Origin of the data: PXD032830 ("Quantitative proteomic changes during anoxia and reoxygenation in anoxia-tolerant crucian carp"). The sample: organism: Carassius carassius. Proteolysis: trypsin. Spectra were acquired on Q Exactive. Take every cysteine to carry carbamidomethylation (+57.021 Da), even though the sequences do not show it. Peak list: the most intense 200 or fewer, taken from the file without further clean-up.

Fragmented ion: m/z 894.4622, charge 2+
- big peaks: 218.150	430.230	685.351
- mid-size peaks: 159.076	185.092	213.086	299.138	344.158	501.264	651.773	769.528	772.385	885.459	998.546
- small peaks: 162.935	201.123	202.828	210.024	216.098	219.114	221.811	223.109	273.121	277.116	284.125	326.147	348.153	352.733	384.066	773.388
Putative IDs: {"ASGQAFEVILSPSAPDAK": 0.99}
Formula: C79H126N20O27
Precursor error: -0.2 ppm
Share of listed intensity explained: 81%
Cleavages seen: 10 of 17
Neutral mass: 1786.910 Da
Order taken from the database: A1-S2, A5-V8, P12-S13, P15-D16, A17-K18
Ion assignments:
159.076 b2
185.092 SP internal
201.123 y2-NH3
213.086 PD internal
216.098 b3
218.150 y2
219.114 AF internal
273.121 SGQ internal
277.116 FE internal
284.125 APD internal
326.147 b4-H2O
344.158 b4
348.153 AFE internal
430.230 y4
501.264 y5
685.351 y7
772.385 y8
773.388 y8 M+1
885.459 y9
998.546 y10